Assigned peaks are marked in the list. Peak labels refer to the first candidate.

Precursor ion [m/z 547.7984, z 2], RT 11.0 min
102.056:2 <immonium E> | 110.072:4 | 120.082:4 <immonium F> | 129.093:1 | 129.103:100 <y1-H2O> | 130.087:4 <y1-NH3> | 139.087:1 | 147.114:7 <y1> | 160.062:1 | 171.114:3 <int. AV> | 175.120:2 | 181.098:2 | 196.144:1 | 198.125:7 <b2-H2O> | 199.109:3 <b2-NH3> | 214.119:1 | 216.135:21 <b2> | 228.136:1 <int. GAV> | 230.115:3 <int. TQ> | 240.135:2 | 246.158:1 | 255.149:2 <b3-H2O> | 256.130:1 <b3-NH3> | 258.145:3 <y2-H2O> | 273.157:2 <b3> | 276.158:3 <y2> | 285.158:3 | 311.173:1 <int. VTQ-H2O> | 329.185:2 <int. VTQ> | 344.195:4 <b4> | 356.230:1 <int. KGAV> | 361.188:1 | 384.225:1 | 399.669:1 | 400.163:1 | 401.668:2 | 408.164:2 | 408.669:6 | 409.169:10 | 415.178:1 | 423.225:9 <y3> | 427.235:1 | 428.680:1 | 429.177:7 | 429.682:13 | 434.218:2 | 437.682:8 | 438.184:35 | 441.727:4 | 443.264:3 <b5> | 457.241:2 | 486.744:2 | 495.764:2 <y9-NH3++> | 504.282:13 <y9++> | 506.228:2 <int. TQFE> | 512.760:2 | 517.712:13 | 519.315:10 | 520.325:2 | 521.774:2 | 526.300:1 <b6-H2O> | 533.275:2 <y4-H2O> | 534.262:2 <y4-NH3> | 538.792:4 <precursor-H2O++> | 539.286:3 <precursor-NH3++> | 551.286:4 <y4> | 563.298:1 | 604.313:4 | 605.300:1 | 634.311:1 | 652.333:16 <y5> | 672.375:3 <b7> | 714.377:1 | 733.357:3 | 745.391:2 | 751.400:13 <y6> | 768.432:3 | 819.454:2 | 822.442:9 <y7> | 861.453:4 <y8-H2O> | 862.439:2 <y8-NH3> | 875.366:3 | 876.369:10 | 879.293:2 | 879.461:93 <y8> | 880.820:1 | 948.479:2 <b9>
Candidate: SKGAVTQFEK - 0.99
Molecular formula: C48H79N13O16
Theoretical neutral mass: 1093.5768 Da
Error: +5.0 ppm
Matched intensity: 67%
Bond coverage: 9 of 9
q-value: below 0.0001
Protein: Helix-turn-helix (SAMN02745219_03016, A0A1M6L057)
Protein positions: 33-42

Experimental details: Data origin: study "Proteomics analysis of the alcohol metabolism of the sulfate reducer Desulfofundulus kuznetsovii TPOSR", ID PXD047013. The sample material stems from Desulfofundulus sp. TPOSR. The sample: strain: TPOSR (DSM 110707); genome: GCF_011393055.1; material: cells; treatment: lactate (20 mM) as electron donor; time: mid-exponential phase. Digestion was done with trypsin. Peptides were fragmented with HCD and the spectra were recorded on Orbitrap Exploris 480.